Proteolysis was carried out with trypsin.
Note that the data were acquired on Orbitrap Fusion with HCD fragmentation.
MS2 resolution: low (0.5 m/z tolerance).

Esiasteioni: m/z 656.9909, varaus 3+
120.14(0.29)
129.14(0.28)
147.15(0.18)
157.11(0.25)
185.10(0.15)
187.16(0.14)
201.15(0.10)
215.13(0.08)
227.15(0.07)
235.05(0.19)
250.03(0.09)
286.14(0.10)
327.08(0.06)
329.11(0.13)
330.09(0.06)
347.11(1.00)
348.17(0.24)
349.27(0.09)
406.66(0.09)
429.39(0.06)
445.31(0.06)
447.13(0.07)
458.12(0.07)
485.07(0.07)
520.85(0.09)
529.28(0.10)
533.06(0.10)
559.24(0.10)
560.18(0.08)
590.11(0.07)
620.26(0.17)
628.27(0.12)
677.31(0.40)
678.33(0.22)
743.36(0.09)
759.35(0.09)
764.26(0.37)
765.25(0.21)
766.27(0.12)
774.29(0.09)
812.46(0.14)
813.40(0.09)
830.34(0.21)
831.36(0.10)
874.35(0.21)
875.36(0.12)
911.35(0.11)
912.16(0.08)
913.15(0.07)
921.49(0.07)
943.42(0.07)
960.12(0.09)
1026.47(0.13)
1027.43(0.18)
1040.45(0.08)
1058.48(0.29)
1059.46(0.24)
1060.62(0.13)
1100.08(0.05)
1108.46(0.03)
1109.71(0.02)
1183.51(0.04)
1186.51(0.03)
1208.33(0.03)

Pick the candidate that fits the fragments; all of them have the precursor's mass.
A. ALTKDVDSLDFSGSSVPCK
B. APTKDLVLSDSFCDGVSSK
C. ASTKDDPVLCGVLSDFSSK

Option A: ALTKDVDSLDFSGSSVPCK.

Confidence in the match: near certain, 99%
Assigned peaks: y3 347.11 | y7 677.31 | y8 764.26 | b10 1058.48 | immonium F 120.14 | y1-H2O 129.14 | a2 157.11 | b10 isotope 1059.46 | y7 isotope 678.33 | y8 isotope 765.25 | b8 830.34 | y1 147.15 | y6 620.26 | b2 185.10 | y3-H2O 329.11 | y10 1026.47 | b6 628.27 | y9 911.35 | b8 isotope 831.36 | b5 529.28 | b3 286.14 | b10-H2O++ 520.85 | y2 250.03 | b7 743.36 | b10-H2O 1040.45 | b9 943.42 | y9-H2O++ 447.13